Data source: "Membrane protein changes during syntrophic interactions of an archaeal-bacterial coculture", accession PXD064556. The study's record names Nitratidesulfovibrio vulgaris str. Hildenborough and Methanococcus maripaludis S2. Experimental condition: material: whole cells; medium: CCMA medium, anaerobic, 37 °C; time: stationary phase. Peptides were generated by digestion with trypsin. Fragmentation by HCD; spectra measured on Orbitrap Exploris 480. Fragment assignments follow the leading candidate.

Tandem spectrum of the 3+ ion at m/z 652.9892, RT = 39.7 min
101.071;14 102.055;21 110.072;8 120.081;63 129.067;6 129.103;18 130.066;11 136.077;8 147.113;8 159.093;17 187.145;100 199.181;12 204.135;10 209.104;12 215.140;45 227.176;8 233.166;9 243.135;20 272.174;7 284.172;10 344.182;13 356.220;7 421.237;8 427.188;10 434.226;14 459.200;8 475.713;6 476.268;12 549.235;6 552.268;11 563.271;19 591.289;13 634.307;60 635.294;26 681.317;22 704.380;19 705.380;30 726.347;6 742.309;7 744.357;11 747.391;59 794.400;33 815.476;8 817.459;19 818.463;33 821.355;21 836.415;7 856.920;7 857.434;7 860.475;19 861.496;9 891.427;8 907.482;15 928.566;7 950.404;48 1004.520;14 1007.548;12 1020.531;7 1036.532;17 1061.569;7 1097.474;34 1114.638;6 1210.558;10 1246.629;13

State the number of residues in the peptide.
Number of residues: 17.

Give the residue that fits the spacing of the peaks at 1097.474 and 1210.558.
gap=113.084; residue=leucine or isoleucine (L/I); residue mass=113.084

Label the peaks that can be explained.
E immonium 102.055 | H immonium 110.072 | F immonium 120.081 | y1-H2O 129.103 | y1 147.113 | W immonium 159.093 | y2 204.135 | b2 209.104 | y4 434.226 | b9++ 549.235 | y5 563.271 | y6 634.307 | int PDVDWE 742.309 | y7 747.391 | b7 821.355 | y8 860.475 | b8 950.404 | y9 1007.548 | b9 1097.474 | b10 1210.558

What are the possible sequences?
1. AHPDVDWEFLLAETEGK [99%]

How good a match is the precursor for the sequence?
Compared with the calculated m/z (652.9828), the error amounts to +9.8 ppm.

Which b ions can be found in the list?
b2, b7, b8, b9 and b10.